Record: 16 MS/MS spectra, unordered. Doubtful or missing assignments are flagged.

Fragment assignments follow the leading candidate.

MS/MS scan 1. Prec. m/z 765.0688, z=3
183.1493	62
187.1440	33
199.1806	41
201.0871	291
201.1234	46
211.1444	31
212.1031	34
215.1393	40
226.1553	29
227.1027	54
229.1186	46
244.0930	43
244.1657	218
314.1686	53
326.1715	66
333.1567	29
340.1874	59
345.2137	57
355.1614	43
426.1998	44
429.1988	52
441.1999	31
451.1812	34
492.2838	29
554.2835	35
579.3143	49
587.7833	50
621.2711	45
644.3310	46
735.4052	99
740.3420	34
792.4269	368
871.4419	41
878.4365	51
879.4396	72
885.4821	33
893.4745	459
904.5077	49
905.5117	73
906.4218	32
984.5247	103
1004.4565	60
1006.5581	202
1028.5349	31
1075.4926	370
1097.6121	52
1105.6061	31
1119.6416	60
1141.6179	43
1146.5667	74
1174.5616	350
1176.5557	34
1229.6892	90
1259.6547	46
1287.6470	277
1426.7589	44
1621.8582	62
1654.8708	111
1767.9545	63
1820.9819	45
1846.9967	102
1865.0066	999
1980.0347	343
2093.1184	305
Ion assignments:
244.1657: y2
345.2137: y3
492.2838: y4
579.3143: y5
735.4052: y7
792.4269: y8
893.4745: y9
1006.5581: y10
1119.6416: y11
1426.7589: y14
1654.8708: y16
1767.9545: y17
1865.0066: y18
1980.0347: y19
2093.1184: y20
201.0871: b2
314.1686: b3
429.1988: b4
1004.4565: b9
1075.4926: b10
1174.5616: b11
1287.6470: b12
226.1553: y2-H2O
1846.9967: y18-H2O
1146.5667: a11
1259.6547: a12
183.1493: internal PL-CO
187.1440: internal LT-CO
201.1234: internal LD-CO
211.1444: internal PL
215.1393: internal LT
229.1186: internal LD
326.1715: internal LDP
441.1999: internal DPLD
Possible peptides: {"AELDPLDIDAVLLTGGVSFTPK plus a sodium ion in place of a proton (+21.982 Da), site not determined": "fairly confident, 90%"}

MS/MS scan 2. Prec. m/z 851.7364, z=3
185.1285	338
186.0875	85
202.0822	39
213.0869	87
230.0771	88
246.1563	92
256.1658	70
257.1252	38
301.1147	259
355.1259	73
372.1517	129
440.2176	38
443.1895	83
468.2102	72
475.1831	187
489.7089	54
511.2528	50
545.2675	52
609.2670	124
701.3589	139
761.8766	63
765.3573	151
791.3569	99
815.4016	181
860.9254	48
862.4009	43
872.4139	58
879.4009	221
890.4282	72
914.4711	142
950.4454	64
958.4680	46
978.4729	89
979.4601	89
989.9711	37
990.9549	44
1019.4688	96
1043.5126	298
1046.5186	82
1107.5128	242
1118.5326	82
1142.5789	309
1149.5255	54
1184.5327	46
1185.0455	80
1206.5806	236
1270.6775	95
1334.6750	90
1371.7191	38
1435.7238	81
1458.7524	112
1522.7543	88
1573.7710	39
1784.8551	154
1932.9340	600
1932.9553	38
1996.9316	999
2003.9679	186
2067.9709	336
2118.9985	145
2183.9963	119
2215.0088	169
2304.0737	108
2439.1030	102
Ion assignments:
246.1563: y2
609.2670: y5
765.3573: y7
879.4009: y8
978.4729: y9
1107.5128: y10
1206.5806: y11
1334.6750: y12
1435.7238: y13
1522.7543: y14
761.8766: y14²⁺
1784.8551: y16
950.4454: y17²⁺
1996.9316: y18
2067.9709: y19
1184.5327: y22²⁺
2439.1030: y23
185.1285: b2
256.1658: b3
545.2675: y5-CH4SO
701.3589: y7-CH4SO
815.4016: y8-CH4SO
914.4711: y9-CH4SO
1043.5126: y10-CH4SO
1142.5789: y11-CH4SO
1270.6775: y12-CH4SO
1371.7191: y13-CH4SO
1458.7524: y14-CH4SO
1932.9340: y18-CH4SO
989.9711: y18-H2O²⁺
2003.9679: y19-CH4SO
2118.9985: y20-CH4SO
2304.0737: y22-CH4SO
468.2102: b5-NH3
186.0875: internal AN
202.0822: internal ND-CO
213.0869: internal PD
230.0771: internal ND
257.1252: internal AAN
301.1147: internal AND
372.1517: internal AAND
475.1831: internal PDFD
Possible peptides: {"IAANDAPDFDSTKVEVNGVSM(ox)EAR selected as M+1": "confident, 98%"}
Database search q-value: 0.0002

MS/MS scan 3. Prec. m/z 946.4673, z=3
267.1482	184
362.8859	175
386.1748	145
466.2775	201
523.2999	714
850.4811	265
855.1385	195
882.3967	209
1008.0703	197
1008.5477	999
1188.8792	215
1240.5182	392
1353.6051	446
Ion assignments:
466.2775: y4
523.2999: y5
850.4811: y8
1008.5477: y10
1240.5182: b10
1353.6051: b11
Possible peptides: {"YPYPPETYDNIFSQLSAIVDGPPPR selected as M+1": "fairly confident, 90%"}
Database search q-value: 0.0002

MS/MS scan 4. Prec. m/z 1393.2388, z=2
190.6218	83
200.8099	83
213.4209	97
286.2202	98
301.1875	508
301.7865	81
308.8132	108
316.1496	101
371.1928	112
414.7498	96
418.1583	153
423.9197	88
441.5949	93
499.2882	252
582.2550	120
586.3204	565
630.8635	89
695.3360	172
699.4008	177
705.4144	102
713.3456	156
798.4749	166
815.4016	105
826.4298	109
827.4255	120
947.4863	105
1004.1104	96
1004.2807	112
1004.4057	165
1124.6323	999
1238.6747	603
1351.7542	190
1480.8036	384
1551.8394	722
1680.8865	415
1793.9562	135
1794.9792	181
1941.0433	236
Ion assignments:
301.1875: y3
499.2882: y5
586.3204: y6
699.4008: y7
798.4749: y8
1124.6323: y11
1238.6747: y12
1351.7542: y13
1480.8036: y14
1551.8394: y15
1680.8865: y16
1793.9562: y17
1941.0433: y18
713.3456: b7-H2O
826.4298: b8-H2O
316.1496: internal SID
418.1583: internal DSNT
Possible peptides: {"LSIDSNTIFLEAELNPTQVISPTPGK selected as M+1": "confident, 99%"}
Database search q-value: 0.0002

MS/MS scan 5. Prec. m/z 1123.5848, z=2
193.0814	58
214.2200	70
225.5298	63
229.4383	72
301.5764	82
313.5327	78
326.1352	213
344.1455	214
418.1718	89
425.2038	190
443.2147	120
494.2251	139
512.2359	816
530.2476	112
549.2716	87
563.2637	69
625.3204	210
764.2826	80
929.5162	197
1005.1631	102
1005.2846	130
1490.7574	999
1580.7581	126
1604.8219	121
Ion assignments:
929.5162: y8
1490.7574: y13
344.1455: b3
443.2147: b4
530.2476: b5
326.1352: b3-H2O
425.2038: b4-H2O
512.2359: b5-H2O
625.3204: b6-H2O
Possible peptides: {"(fo)-LDSVSILPSFETPILAQMEK": "tentative, 40%"}

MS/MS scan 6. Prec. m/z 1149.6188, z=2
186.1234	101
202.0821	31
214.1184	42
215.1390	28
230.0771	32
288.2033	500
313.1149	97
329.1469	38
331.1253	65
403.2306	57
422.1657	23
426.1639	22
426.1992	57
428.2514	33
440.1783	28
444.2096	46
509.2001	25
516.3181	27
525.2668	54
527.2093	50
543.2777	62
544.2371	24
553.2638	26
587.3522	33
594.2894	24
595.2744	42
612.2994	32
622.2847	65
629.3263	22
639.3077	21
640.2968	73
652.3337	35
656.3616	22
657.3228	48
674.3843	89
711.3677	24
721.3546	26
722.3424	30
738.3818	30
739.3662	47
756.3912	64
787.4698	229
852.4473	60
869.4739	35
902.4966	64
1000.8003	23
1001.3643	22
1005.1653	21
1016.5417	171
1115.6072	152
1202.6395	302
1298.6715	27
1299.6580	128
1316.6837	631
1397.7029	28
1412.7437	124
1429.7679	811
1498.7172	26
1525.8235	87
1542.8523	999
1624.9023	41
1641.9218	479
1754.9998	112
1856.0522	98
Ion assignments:
288.2033: y2
403.2306: y3
516.3181: y4
587.3522: y5
674.3843: y6
787.4698: y7
902.4966: y8
1016.5417: y9
1115.6072: y10
1202.6395: y11
1316.6837: y12
1429.7679: y13
1542.8523: y14
1641.9218: y15
1754.9998: y16
1856.0522: y17
214.1184: b2
329.1469: b3
544.2371: b5
657.3228: b6
756.3912: b7
869.4739: b8
1298.6715: y12-H2O
1299.6580: y12-NH3
1412.7437: y13-NH3
1525.8235: y14-NH3
1624.9023: y15-NH3
426.1639: b4-NH3
527.2093: b5-NH3
639.3077: b6-H2O
640.2968: b6-NH3
738.3818: b7-H2O
739.3662: b7-NH3
852.4473: b8-NH3
186.1234: a2
629.3263: a6
202.0821: internal NS
215.1390: internal TL
230.0771: internal N(deam)N
313.1149: internal N(deam)NT-H2O
331.1253: internal N(deam)NT
428.2514: internal NTLV
444.2096: internal N(deam)NTL
Possible peptides: {"NVN(deam)NTLVILNSVNDLSALDLR": "fairly confident, 95%"}
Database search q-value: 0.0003

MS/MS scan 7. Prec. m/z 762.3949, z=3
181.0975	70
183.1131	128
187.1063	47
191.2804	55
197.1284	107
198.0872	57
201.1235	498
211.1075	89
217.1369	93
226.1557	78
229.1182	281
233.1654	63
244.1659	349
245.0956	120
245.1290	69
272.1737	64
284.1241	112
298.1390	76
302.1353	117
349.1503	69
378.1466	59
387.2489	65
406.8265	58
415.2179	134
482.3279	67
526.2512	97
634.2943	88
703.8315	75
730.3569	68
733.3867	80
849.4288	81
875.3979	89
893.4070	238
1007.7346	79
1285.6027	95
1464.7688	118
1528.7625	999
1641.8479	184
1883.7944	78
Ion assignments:
244.1659: y2
1528.7625: y12
1641.8479: y13
229.1182: b2
226.1557: y2-H2O
1464.7688: y12-CH4SO
211.1075: b2-H2O
526.2512: b5-H2O
201.1235: a2
187.1063: internal SV
284.1241: internal DSV-H2O
302.1353: internal DSV
415.2179: internal VIDS
Possible peptides: {"EVIDSVIPEWFQHLM(ox)SIPK selected as M+1": "tentative, 55%", "EVIDSVIPEW(ox)FQHLMSIPK selected as M+1": "doubtful, 5%"}
Localization is not certain.

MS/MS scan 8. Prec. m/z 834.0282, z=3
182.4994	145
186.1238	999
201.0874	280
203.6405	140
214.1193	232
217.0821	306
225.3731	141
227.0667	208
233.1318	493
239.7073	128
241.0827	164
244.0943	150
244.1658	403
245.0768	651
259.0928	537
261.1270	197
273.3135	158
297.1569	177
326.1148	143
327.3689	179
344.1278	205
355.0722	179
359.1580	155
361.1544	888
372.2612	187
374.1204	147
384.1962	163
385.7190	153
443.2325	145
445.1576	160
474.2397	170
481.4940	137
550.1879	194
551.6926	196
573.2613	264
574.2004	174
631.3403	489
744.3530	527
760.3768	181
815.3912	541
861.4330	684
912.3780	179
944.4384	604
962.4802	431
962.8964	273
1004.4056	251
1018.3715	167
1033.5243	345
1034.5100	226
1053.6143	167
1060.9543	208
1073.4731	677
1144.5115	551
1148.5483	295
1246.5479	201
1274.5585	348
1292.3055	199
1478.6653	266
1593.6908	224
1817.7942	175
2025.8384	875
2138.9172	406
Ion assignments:
244.1658: y2
372.2612: y3
631.3403: y6
861.4330: y8
962.4802: y9
1033.5243: y10
1148.5483: y11
1478.6653: y14
1593.6908: y15
912.3780: y17²⁺
962.8964: y18²⁺
2025.8384: y19
2138.9172: y20
214.1193: b2
361.1544: b3
474.2397: b4
1060.9543: y20-H2O²⁺
297.1569: b3-CH4SO
344.1278: b3-NH3
186.1238: a2
217.0821: internal TD
233.1318: internal M(ox)I-CO
244.0943: internal DQ
261.1270: internal M(ox)I
Possible peptides: {"NVM(ox)ITTDDDSDQDATTESGDKPK selected as M+1": "confident, 99%"}
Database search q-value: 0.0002

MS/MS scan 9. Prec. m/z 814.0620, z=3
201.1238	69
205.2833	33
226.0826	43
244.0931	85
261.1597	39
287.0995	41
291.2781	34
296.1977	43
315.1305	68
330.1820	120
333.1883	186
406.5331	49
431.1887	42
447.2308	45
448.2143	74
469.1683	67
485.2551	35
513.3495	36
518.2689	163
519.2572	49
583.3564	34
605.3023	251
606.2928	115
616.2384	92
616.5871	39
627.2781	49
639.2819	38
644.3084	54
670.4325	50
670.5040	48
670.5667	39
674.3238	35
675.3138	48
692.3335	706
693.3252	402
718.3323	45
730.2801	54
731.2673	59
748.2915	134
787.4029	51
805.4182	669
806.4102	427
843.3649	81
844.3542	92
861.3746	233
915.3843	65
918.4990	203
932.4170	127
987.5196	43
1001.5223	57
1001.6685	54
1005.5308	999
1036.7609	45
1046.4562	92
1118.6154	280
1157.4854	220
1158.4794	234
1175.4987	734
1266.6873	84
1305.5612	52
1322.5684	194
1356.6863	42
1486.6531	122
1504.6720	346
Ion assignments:
333.1883: y3
447.2308: y4
518.2689: y5
605.3023: y6
692.3335: y7
805.4182: y8
918.4990: y9
1005.5308: y10
1118.6154: y11
315.1305: b3
748.2915: b7
861.3746: b8
932.4170: b9
1046.4562: b10
1175.4987: b11
1322.5684: b12
674.3238: y7-H2O
787.4029: y8-H2O
987.5196: y10-H2O
469.1683: b5-NH3
616.2384: b6-NH3
730.2801: b7-H2O
731.2673: b7-NH3
843.3649: b8-H2O
844.3542: b8-NH3
915.3843: b9-NH3
1157.4854: b11-H2O
1158.4794: b11-NH3
1504.6720: b14-H2O
201.1238: internal IS
226.0826: internal NE-H2O
244.0931: internal NE
261.1597: internal FI
287.0995: internal N(deam)GN
Possible peptides: {"QAN(deam)GNFDIANEFISILSSANGTR": "confident, 98%"}

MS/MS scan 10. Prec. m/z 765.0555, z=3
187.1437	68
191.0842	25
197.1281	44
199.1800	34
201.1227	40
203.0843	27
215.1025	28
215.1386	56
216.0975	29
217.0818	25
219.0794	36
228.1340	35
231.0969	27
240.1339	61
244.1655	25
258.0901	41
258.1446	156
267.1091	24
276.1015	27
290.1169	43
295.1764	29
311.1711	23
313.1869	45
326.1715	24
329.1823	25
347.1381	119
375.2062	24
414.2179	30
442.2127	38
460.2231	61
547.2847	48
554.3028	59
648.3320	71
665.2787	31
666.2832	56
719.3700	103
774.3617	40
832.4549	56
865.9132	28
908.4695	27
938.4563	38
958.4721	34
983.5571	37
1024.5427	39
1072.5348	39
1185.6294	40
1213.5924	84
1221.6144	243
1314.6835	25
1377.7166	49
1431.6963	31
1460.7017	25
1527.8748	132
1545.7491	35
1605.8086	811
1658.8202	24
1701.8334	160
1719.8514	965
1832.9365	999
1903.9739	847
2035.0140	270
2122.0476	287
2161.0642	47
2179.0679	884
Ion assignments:
547.2847: y5
648.3320: y6
719.3700: y7
832.4549: y8
1221.6144: y11
1377.7166: y12
1605.8086: y14
1719.8514: y15
1832.9365: y16
1903.9739: y17
2035.0140: y18
2122.0476: y19
2179.0679: y20
258.1446: b3
460.2231: b5
1460.7017: b13
1701.8334: y15-H2O
2161.0642: y20-H2O
240.1339: b3-H2O
442.2127: b5-H2O
191.0842: internal SM-CO
201.1227: internal SL
203.0843: internal MA
219.0794: internal SM
228.1340: internal IN
258.0901: internal GSM-H2O
276.1015: internal GSM
290.1169: internal SMA
347.1381: internal GSMA
774.3617: internal PMRPYE
Possible peptides: {"IGSMAINPMRPYEIATGSLDR selected as M+1": "confident, 99%"}
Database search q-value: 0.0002

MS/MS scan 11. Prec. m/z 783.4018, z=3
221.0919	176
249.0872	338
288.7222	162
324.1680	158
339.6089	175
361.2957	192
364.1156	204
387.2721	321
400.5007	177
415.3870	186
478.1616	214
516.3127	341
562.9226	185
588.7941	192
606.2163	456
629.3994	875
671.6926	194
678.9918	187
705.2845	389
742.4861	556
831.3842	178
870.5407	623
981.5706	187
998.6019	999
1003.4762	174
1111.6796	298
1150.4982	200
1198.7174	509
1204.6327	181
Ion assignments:
387.2721: y3
516.3127: y4
629.3994: y5
742.4861: y6
870.5407: y7
998.6019: y8
1111.6796: y9
1198.7174: y10
249.0872: b2
364.1156: b3
478.1616: b4
606.2163: b5
705.2845: b6
981.5706: y8-NH3
221.0919: a2
Possible peptides: {"(fo)-GYDNQVIM(ox)NASLQQLIEVLR": "fairly confident, 90%"}
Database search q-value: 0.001

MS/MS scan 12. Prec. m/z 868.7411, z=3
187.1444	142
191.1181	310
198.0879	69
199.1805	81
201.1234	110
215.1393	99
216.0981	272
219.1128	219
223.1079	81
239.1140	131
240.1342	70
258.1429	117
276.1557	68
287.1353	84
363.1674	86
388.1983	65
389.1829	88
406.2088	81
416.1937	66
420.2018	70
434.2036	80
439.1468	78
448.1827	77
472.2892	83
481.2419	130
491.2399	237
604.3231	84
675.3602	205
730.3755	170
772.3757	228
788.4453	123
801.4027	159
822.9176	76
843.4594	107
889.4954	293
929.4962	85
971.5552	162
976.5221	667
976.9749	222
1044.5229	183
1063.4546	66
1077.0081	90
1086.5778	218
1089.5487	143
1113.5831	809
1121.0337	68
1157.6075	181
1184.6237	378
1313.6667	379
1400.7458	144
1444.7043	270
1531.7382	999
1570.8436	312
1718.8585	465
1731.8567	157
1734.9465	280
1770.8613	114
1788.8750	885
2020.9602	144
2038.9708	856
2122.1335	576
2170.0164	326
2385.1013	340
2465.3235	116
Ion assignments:
420.2018: y3
491.2399: y4
604.3231: y5
675.3602: y6
788.4453: y7
889.4954: y8
976.5221: y9
1113.5831: y10
1184.6237: y11
1313.6667: y12
1444.7043: y13
1531.7382: y14
822.9176: y15²⁺
1731.8567: y16
1788.8750: y17
2038.9708: y19
2170.0164: y20
1121.0337: y21²⁺
2385.1013: y23
219.1128: b2
363.1674: b4
434.2036: b5
1770.8613: y17-H2O
2020.9602: y19-H2O
1077.0081: y20-NH3²⁺
416.1937: b5-H2O
191.1181: a2
406.2088: a5
187.1444: internal TL-CO
198.0879: internal ASG-H2O
201.1234: internal SI
215.1393: internal TL
216.0981: internal ASG
240.1342: internal GSI-H2O
258.1429: internal GSI
287.1353: internal ASGA
Possible peptides: {"FASGAMSYGSISMEAHSTLAIAMNR selected as M+1": "confident, 99%"}
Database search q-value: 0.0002

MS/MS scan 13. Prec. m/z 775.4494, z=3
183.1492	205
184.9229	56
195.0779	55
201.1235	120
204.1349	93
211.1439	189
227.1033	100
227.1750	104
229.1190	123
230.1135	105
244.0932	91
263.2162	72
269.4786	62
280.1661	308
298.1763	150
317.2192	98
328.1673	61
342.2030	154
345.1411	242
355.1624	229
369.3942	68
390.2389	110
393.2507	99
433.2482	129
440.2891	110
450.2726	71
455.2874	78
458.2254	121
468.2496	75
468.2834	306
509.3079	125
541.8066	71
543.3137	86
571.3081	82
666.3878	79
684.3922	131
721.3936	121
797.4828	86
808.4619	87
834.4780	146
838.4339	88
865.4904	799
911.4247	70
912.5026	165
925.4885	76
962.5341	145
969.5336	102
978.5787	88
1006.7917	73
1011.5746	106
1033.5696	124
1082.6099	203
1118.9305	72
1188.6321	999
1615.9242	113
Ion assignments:
865.4904: y7
433.2482: y7²⁺
978.5787: y8
1615.9242: y14
808.4619: y14²⁺
201.1235: b2
298.1763: b3
280.1661: b3-H2O
393.2507: b4-H2O
509.3079: internal PLANL
Possible peptides: {"SLPLANLPLAENILPEIITHR": "fairly confident, 90%"}
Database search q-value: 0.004

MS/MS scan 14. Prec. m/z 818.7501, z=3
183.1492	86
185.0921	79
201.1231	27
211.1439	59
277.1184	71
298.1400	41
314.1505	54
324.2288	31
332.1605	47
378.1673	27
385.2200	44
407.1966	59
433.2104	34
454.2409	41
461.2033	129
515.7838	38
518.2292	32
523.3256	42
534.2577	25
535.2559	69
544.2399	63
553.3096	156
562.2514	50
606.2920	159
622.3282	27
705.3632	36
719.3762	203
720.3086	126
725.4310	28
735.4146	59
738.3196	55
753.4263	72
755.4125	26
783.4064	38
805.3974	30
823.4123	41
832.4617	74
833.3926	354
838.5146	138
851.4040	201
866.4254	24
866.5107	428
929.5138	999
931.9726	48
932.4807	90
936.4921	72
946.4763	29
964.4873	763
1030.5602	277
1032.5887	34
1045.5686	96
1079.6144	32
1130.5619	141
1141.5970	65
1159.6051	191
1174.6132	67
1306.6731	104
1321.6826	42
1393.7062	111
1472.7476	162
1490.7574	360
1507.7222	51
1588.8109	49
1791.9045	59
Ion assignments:
407.1966: y3
535.2559: y4
606.2920: y5
719.3762: y6
832.4617: y7
929.5138: y8
1030.5602: y9
515.7838: y9²⁺
1159.6051: y10
1306.6731: y11
1393.7062: y12
1490.7574: y13
385.2200: b3
738.3196: b6
851.4040: b7
964.4873: b8
518.2292: y4-NH3
1141.5970: y10-H2O
1472.7476: y13-H2O
454.2409: b4-H3PO4
553.3096: b5-H3PO4
720.3086: b6-H2O
753.4263: b7-H3PO4
833.3926: b7-H2O
866.5107: b8-H3PO4
946.4763: b8-H2O
1130.5619: b10-H2O
1507.7222: b13-H2O
823.4123: a7
936.4921: a8
183.1492: internal LP-CO
185.0921: internal PS
201.1231: internal SI
211.1439: internal LP
277.1184: internal FE
314.1505: internal PSF-H2O
324.2288: internal ILP
332.1605: internal PSF
378.1673: internal FET
461.2033: internal PSFE
523.3256: internal PILAQ
562.2514: internal PSFET
Possible peptides: {"RLDS(ph)VSILPSFETPILAQMEK": "confident, 98%"}
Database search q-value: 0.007

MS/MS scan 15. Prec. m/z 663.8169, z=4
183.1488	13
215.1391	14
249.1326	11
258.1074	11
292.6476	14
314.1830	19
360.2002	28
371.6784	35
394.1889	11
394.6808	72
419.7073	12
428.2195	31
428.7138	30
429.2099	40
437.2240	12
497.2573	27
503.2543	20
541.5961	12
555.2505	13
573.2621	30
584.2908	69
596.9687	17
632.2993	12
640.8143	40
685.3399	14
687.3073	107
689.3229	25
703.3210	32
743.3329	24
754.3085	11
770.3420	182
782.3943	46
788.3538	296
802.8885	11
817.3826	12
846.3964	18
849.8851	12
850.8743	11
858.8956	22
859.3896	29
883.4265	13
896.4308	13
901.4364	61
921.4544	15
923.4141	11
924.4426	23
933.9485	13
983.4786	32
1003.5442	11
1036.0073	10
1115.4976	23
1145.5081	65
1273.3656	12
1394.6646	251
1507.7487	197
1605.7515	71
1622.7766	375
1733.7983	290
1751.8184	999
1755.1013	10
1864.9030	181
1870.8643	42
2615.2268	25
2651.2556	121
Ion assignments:
360.2002: y3
497.2573: y4
249.1326: y4²⁺
584.2908: y5
292.6476: y5²⁺
685.3399: y6
782.3943: y7
896.4308: y8
640.8143: y11²⁺
1394.6646: y12
1507.7487: y13
503.2543: y13³⁺
1622.7766: y14
541.5961: y14³⁺
1751.8184: y15
1864.9030: y16
983.4786: y17²⁺
314.1830: b3
429.2099: b4
573.2621: b6
687.3073: b7
788.3538: b8
394.6808: b8²⁺
901.4364: b9
1145.5081: b11
1870.8643: b17
632.2993: y11-NH3²⁺
689.3229: y12-NH3²⁺
1605.7515: y14-NH3
802.8885: y14-H2O²⁺
1733.7983: y15-H2O
924.4426: y16-NH3²⁺
555.2505: b6-H2O
770.3420: b8-H2O
883.4265: b9-H2O
215.1391: internal TI
Possible peptides: {"KGQN(deam)GSNTIEDINNNRNPTSHANR": "confident, 98%"}
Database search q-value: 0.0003

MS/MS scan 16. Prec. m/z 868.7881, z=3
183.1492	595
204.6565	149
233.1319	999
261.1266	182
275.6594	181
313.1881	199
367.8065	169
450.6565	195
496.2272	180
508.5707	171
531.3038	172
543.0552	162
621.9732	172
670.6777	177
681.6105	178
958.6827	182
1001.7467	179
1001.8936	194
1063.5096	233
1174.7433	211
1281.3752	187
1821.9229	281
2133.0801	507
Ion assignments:
1063.5096: y8
2133.0801: y18
261.1266: b2
233.1319: a2
313.1881: internal PSK
Possible peptides: {"M(ox)LPIPSKPTLFDLAFNYITYDK selected as M+1": "tentative, 60%"}

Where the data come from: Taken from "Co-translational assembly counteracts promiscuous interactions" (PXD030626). The sample material stems from Saccharomyces cerevisiae. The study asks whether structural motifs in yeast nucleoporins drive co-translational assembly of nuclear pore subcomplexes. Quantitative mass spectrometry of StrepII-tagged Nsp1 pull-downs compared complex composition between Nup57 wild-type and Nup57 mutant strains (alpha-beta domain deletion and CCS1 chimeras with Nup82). Protein cleavage by trypsin. Data acquired on Orbitrap Fusion Lumos. Peaks come from MaxQuant's processed lists, in which most multiply charged fragments are given as 1+.